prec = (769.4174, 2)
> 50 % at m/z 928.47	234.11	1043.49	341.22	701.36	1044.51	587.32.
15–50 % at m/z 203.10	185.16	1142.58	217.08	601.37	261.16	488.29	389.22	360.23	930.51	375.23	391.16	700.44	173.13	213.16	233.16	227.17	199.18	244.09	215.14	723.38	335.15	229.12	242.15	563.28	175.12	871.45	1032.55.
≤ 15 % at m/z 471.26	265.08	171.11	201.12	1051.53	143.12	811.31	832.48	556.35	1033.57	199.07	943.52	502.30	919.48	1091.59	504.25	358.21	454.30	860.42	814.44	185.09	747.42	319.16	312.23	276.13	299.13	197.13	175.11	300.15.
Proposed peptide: VLQFLVDQFLTTN
Est. probability: 0.99
Elemental formula: C72H112N16O21
Share of listed intensity explained: 30%
Bonds covered: 8 of 12
From protein: Nucleosome-remodeling factor subunit BPTF (BPTF, Q12830)
Organism: Homo sapiens
Measured neutral mass: 1536.820 Da
Fragment annotation: 234.11 y2 +TN | 335.15 y3 +T | 213.16 b2 +VL | 341.22 b3 +Q | 488.29 b4 +F | 601.37 b5 +L | 700.44 b6 +V | 943.52 b8 +DQ | 217.08 y2-NH3 | 471.26 b4-NH3 | 185.16 a2 | 360.23 FLV internal | 389.22 LQF internal | 391.16 DQF internal

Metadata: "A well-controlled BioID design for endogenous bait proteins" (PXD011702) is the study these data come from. The biological material was derived from Homo sapiens. Conditions of this sample: strain: HCT116; material: cells; treatment: doxorubicin and biotin; dose: doxorubicin 1 µM; biotin 50 µM; time: 24 h; medium: McCoy's 5A with dialyzed FBS; extract: streptavidin enrichment of biotinylated proteins. Proteolysis: trypsin. The instrument was Q Exactive. Fragment peaks have been charge-reduced to 1+ wherever their charge could be determined.